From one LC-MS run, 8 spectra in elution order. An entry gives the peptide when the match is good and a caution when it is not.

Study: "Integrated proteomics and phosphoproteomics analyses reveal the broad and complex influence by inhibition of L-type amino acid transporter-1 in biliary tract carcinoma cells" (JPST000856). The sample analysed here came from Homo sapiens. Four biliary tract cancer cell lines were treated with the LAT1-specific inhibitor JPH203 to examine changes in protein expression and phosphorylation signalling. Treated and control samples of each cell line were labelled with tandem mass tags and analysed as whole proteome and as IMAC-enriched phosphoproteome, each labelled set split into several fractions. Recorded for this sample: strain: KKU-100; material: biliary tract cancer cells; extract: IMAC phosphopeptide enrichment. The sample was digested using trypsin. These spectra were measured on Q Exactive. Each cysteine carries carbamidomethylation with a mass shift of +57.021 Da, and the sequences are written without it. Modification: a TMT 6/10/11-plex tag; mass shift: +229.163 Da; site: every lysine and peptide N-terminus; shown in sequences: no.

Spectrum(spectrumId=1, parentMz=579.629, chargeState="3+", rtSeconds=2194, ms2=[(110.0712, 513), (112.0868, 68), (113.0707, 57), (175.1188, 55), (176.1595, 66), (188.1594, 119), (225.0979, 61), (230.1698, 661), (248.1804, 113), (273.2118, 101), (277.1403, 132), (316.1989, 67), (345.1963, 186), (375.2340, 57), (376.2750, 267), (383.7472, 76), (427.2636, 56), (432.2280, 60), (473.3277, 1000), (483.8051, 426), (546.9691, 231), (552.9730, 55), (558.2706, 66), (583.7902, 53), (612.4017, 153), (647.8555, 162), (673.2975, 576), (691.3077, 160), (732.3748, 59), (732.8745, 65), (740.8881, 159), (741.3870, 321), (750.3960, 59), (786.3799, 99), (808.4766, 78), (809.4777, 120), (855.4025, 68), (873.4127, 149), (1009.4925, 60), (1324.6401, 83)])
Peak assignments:
- 473.3277: y2
- 230.1698: tag ion
- 673.2975: b5-H3PO4
- 110.0712: H immonium
- 483.8051: y6(2+)
- 376.2750: y1
- 546.9691: parent-H3PO4(3+)
- 345.1963: b1
- 647.8555: y10-H3PO4(2+)
- 612.4017: y3-NH3
- 873.4127: b7-H3PO4
- 786.3799: b6-H3PO4
- 383.7472: y4(2+)
- 112.0868: R-NH3 immonium
- 558.2706: b4-H3PO4
- 225.0979: internal SH
- 432.2280: b2
- 375.2340: y4-NH3(2+)
- 427.2636: y5(2+)
- 583.7902: b9-H3PO4(2+)
Match: DSGS(+79.97)DLSHRPK - 98%
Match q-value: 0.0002
Species: Homo sapiens
Observed mass: 1735.865 Da

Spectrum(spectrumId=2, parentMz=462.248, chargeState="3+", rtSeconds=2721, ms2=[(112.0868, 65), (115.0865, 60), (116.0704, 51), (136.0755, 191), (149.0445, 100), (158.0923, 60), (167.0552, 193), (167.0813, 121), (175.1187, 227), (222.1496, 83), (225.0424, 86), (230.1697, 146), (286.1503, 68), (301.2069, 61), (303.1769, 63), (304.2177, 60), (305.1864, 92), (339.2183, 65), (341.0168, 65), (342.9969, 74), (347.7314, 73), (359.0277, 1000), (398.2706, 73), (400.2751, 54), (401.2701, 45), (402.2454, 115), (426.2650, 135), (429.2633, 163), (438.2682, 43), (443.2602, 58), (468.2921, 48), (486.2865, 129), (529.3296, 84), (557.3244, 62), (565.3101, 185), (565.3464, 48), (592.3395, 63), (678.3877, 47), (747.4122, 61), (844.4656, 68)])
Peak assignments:
- 175.1187: y1
- 136.0755: Y immonium
- 565.3101: y4
- 230.1697: tag ion
- 426.2650: b2-NH3
- 402.2454: y3
- 305.1864: b4-H3PO4(2+)
- 222.1496: b2(2+)
- 844.4656: y7-H3PO4
- 286.1503: y2-NH3
- 112.0868: R-NH3 immonium
- 303.1769: y2
- 747.4122: y6-H3PO4
- 158.0923: y1-NH3
- 443.2602: b6-H3PO4(2+)
- 678.3877: y5
Match: GRPS(+79.97)LYVQR - 99%
Species: Homo sapiens
Observed mass: 1383.722 Da

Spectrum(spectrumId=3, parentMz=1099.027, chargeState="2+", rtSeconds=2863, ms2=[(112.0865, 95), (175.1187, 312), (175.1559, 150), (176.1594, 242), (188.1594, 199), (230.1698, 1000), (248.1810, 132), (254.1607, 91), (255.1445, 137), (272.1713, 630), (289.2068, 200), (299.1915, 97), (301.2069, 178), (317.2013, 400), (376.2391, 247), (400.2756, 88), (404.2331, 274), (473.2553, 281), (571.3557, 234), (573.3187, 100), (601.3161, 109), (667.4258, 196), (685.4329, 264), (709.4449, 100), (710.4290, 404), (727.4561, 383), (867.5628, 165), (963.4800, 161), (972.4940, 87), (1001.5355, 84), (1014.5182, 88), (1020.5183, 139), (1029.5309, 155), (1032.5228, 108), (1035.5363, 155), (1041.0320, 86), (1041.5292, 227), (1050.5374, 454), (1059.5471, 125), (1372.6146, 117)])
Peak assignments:
- 230.1698: tag ion
- 272.1713: y2
- 710.4290: y6-NH3
- 317.2013: b1
- 727.4561: y6
- 175.1187: y1
- 473.2553: b3-H2O
- 404.2331: b2
- 376.2391: a2
- 289.2068: a1
- 255.1445: y2-NH3
- 1372.6146: b13-H3PO4
- 601.3161: b4-H2O
- 709.4449: y6-H2O
- 112.0865: R-NH3 immonium
- 254.1607: y2-H2O
Match: SSSQSGSGPSS(+79.97)PDSVLRPR - 35% / SSS(+79.97)QSGSGPSSPDSVLRPR - 25% / SSSQS(+79.97)GSGPSSPDSVLRPR - 10% / SSSQSGSGPS(+79.97)SPDSVLRPR - 10% / anything else - 20%
Observed mass: 2196.039 Da

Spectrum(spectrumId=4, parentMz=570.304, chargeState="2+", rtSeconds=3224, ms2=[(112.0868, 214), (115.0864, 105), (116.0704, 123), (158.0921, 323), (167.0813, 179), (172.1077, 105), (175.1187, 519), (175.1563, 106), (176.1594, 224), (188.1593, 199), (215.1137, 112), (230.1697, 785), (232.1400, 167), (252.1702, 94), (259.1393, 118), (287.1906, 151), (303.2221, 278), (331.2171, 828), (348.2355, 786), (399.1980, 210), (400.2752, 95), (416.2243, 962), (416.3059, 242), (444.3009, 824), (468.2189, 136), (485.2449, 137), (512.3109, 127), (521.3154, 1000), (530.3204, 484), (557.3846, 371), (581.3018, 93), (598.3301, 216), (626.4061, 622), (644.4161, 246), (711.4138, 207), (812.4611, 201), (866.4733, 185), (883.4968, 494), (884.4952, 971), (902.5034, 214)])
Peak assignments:
- 521.3154: parent-H3PO4(2+)
- 416.2243: y4
- 331.2171: b1
- 444.3009: b2
- 230.1697: tag ion
- 626.4061: b4-H3PO4
- 175.1187: y1
- 557.3846: b3
- 158.0921: y1-NH3
- 303.2221: a1
- 416.3059: a2
- 598.3301: y6-H3PO4
- 112.0868: R-NH3 immonium
- 399.1980: y4-NH3
- 711.4138: y7-H3PO4
- 232.1400: y2
- 485.2449: y5-H3PO4
- 215.1137: y2-NH3
Match: TLLS(+79.97)PSGR - 95%
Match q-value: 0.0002
Species: Homo sapiens
Observed mass: 1138.593 Da

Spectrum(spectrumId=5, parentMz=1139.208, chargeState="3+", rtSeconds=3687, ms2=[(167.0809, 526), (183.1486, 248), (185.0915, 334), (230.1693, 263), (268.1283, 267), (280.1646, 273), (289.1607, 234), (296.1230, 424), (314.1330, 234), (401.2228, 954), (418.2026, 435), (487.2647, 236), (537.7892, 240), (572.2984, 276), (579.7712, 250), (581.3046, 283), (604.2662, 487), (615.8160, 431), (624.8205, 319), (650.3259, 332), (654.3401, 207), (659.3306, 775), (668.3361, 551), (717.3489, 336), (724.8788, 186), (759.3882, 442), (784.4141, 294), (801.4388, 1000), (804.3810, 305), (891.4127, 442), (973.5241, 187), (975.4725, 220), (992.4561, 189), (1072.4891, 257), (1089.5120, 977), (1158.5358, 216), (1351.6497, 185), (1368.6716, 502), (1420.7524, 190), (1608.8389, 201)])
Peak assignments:
- 801.4388: b5
- 1089.5120: y10
- 401.2228: b5(2+)
- 659.3306: b11-H2O(2+)
- 668.3361: b11(2+)
- 167.0809: internal PS-H2O
- 1368.6716: y13-H3PO4
- 604.2662: y5
- 759.3882: b13-H2O(2+)
- 891.4127: y8
- 418.2026: y3
- 615.8160: b10-H2O(2+)
- 296.1230: internal PSE-H2O
- 717.3489: y6
- 185.0915: internal PS
- 624.8205: b10(2+)
- 804.3810: y7
- 784.4141: b5-NH3
- 581.3046: b9(2+)
- 572.2984: b9-H2O(2+)
- 230.1693: tag ion
- 1072.4891: y10-NH3
- 579.7712: y11-H3PO4(2+)
- 537.7892: b8(2+)
- 487.2647: b7(2+)
- 289.1607: y2
- 314.1330: internal PSE
- 975.4725: b17(2+)
- 1158.5358: y11-H3PO4
- 992.4561: y9
- 973.5241: b7
- 724.8788: b12(2+)
Match: RNSVDTATSSSLSTPSEPLS(+79.97)PTSSLGEERN - 99%
Species: Homo sapiens
Observed mass: 3414.602 Da

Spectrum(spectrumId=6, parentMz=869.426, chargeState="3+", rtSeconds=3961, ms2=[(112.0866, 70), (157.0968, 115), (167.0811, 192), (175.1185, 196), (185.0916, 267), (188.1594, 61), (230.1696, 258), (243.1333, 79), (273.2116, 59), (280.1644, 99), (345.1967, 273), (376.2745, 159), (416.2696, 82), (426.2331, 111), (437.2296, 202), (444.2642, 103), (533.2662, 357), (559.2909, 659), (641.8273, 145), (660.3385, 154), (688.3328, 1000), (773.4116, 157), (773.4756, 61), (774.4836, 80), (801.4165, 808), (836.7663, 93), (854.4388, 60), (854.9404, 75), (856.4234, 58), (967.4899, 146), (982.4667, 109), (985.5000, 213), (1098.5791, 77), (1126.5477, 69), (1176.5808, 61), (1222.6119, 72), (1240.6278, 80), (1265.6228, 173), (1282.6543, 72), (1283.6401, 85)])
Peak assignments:
- 688.3328: b4
- 801.4165: b5
- 559.2909: b3
- 533.2662: y5
- 345.1967: b1
- 185.0916: internal PS
- 230.1696: tag ion
- 985.5000: b7
- 437.2296: y8(2+)
- 175.1185: y1
- 167.0811: internal PS-H2O
- 660.3385: a4
- 967.4899: b7-H2O
- 641.8273: y13-H3PO4(2+)
- 157.0968: internal VG
- 426.2331: internal PSLQ
- 444.2642: b2
- 836.7663: parent-H3PO4(3+)
- 416.2696: a2
- 243.1333: internal EL
- 1098.5791: b8
- 854.9404: y17-H3PO4(2+)+i
- 1282.6543: y13-H3PO4
- 112.0866: R-NH3 immonium
- 854.4388: y17-H3PO4(2+)
- 856.4234: y8-NH3
Match: DVDELPSLQPSVGS(+79.97)PSRPSSSR - 80% / DVDELPSLQPS(+79.97)VGSPSRPSSSR - 20%
Species: Homo sapiens
Observed mass: 2605.256 Da

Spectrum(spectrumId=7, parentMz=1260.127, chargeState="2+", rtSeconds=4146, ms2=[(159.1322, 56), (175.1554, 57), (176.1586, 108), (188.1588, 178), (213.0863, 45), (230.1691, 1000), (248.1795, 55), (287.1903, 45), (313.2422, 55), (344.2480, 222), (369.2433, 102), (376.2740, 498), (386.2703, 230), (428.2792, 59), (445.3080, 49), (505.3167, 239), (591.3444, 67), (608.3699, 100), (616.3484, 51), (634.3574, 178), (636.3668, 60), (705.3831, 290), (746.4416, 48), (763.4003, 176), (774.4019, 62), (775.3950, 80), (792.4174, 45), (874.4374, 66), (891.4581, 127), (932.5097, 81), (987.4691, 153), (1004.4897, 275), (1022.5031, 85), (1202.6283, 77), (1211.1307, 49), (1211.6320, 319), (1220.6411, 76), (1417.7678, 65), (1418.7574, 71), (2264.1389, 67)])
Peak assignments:
- 230.1691: tag ion
- 376.2740: y1
- 705.3831: b4-H2O
- 1004.4897: b7-H3PO4
- 505.3167: y2
- 386.2703: b1
- 634.3574: y3
- 763.4003: y4
- 891.4581: y5
- 608.3699: a3
- 874.4374: y5-NH3
- 1417.7678: y10
- 636.3668: b3
- 616.3484: y3-H2O
- 445.3080: a2
- 1211.1307: parent-H3PO4(2+)
- 213.0863: internal PD
- 792.4174: b5-H3PO4
Match: RSYSS(+79.97)PDITQAIQEEEK - 60% / RSYS(+79.97)SPDITQAIQEEEK - 30%
Species: Homo sapiens
Observed mass: 2518.239 Da

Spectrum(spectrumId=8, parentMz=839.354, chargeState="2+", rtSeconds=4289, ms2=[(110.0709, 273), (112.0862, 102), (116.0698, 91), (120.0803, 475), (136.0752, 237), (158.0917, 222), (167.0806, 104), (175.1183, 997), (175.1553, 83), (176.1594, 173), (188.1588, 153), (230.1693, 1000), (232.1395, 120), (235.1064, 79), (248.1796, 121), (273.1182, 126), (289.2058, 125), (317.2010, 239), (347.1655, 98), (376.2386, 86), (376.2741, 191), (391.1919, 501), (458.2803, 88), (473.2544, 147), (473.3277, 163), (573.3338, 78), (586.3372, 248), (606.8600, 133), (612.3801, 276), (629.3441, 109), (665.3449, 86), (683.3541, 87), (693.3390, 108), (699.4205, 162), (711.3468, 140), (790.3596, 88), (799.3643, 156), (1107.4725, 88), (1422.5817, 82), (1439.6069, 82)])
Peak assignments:
- 230.1693: tag ion
- 175.1183: y1
- 391.1919: y3
- 120.0803: F immonium
- 317.2010: b1
- 136.0752: Y immonium
- 158.0917: y1-NH3
- 473.2544: b3-H3PO4
- 273.1182: y2-NH3
- 289.2058: a1
- 693.3390: b5-H3PO4
- 112.0862: R-NH3 immonium
- 1107.4725: y9
- 790.3596: parent-H3PO4(2+)
- 376.2386: a2
- 235.1064: internal FS
Match: SSS(+79.97)GYFSFDTDR - 65% / SS(+79.97)SGYFSFDTDR - 20% / anything else - 15%
Species: Homo sapiens
Observed mass: 1676.693 Da